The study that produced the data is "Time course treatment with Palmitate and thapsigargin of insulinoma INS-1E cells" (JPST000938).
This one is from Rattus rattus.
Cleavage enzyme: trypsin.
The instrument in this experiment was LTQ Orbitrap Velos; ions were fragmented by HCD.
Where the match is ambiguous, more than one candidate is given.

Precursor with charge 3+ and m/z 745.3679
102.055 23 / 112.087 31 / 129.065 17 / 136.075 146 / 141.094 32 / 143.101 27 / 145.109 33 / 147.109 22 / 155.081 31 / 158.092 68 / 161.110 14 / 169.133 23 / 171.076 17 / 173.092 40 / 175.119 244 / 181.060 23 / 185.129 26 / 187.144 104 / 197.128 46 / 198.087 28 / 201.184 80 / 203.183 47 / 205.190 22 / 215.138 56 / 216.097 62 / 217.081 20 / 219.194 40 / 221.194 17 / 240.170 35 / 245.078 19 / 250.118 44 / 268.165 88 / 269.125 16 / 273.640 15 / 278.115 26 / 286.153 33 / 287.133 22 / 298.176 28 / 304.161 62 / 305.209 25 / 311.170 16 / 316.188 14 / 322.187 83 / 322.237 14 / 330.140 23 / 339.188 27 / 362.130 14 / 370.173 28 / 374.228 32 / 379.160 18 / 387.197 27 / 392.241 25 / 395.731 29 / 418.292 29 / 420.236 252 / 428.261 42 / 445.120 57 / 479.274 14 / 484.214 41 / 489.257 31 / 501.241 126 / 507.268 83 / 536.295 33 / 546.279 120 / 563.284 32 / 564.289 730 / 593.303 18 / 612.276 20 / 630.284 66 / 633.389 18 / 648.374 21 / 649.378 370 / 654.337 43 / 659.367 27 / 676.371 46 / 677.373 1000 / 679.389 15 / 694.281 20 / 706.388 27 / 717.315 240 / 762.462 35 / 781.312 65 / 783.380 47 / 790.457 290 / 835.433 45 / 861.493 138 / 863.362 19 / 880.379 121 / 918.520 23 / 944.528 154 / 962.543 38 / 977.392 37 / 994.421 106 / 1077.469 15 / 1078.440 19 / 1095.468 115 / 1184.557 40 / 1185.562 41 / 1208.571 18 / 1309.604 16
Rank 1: [iTRAQ8plex]-DSGIIATLTNYSENM[Oxidation]ER - 0.99
Precursor mass error: -0.9 ppm | Explained intensity: 78% | Backbone bonds with an ion: 11 of 16 | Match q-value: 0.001 | From protein: Protein TANC2 (Tanc2, F1LTE0) | Residues: 178-194 | Observed mass: 2233.082 Da | Residues the ladder does not order: L8-Y11, E13-M15
Matched peaks: 102.055 = imm. E; 112.087 = imm. R-NH3; 136.075 = imm. Y; 155.081 = AT-H2O internal; 158.092 = y1-NH3; 173.092 = AT internal; 175.119 = y1; 185.129 = IA internal; 187.144 = TL-CO internal; 197.128 = TL-H2O internal; 198.087 = TN-H2O internal; 215.138 = TL internal; 216.097 = TN internal; 217.081 = SE internal; 250.118 = NY-CO internal; 278.115 = NY internal; 286.153 = y2-H2O; 287.133 = y2-NH3; 298.176 = TLT-H2O internal; 304.161 = y2; 305.209 = intact tag; 316.188 = TLT internal; 379.160 = TNY internal; 387.197 = y3-CH4SO; 392.241 = a1; 420.236 = b1; 479.274 = a2; 489.257 = b2-H2O; 501.241 = y4-CH4SO; 507.268 = b2; 536.295 = a3; 546.279 = b3-H2O; 564.289 = b3; 630.284 = y5-CH4SO; 649.378 = a4; 659.367 = b4-H2O; 677.373 = b4; 694.281 = y5; 717.315 = y6-CH4SO; 762.462 = a5; 781.312 = y6; 790.457 = b5; 861.493 = b6; 880.379 = y7-CH4SO; 944.528 = b7-H2O; 962.543 = b7; 994.421 = y8-CH4SO; 1095.468 = y9-CH4SO; 1309.604 = y11-CH4SO
Further peaks fit a co-eluting peptide: [iTRAQ8plex]-SFDEIAAEFR [z=2] - 322.187 = y2; 593.303 = y5; 654.337 = b3; 706.388 = y6; 783.380 = b4; 835.433 = y7